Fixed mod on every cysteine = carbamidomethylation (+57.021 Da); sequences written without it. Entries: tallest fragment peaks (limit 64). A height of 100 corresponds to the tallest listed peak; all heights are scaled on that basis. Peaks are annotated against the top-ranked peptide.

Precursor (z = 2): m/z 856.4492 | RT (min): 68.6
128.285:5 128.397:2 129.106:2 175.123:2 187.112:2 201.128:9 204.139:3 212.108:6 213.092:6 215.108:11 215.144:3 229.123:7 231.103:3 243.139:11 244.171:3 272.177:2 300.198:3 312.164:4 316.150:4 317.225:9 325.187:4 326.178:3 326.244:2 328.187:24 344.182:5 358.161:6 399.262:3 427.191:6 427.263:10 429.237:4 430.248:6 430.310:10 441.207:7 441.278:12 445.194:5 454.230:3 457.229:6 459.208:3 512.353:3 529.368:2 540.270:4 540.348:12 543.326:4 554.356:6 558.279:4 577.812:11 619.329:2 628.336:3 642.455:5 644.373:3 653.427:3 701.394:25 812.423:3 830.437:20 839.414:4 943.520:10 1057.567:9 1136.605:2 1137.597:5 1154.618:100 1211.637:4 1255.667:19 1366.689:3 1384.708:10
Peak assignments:
543.33 y5
644.37 y6 +T
701.39 y7 +G
830.44 y8 +E
943.52 y9 +L
1057.57 y10 +N
1154.62 y11 +P
577.81 y11^2
1255.67 y12 +T
628.34 y12^2
1384.71 y13 +E
328.19 b3 +VDI
457.23 b4 +E
558.28 b5 +T
312.16 y3-NH3
812.42 y8-H2O
1136.61 y11-H2O
1137.60 y11-NH3
619.33 y12-H2O^2
540.27 b5-H2O
429.24 a4
325.19 internal PNL
344.18 internal IET
358.16 internal DIE
454.23 internal PNLE
459.21 internal DIET
Assignment: VDIETPNLEGTLTGPR
Probability: 99%
Alternative assignments: none
Chemical formula: C73H122N20O27; Calculated monoisotopic mass: 1710.8788 Da; Matched intensity: 59%; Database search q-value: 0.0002; Protein match: Neuroblast differentiation-associated protein AHNAK (AHNAK, Q09666); Protein's organism: Homo sapiens; Precursor neutral mass: 1710.884 Da; Residues the ladder does not order: V1-I3, L12-R16

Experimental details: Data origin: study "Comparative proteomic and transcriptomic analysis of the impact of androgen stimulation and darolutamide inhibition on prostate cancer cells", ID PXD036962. The material is from Homo sapiens. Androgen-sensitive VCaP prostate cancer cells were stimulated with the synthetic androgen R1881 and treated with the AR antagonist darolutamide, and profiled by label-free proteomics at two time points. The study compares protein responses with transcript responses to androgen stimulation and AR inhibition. Sample details: strain: VCaP; material: prostate cancer cell line. enzyme=trypsin. Note that the data were acquired on Q Exactive Plus with HCD fragmentation.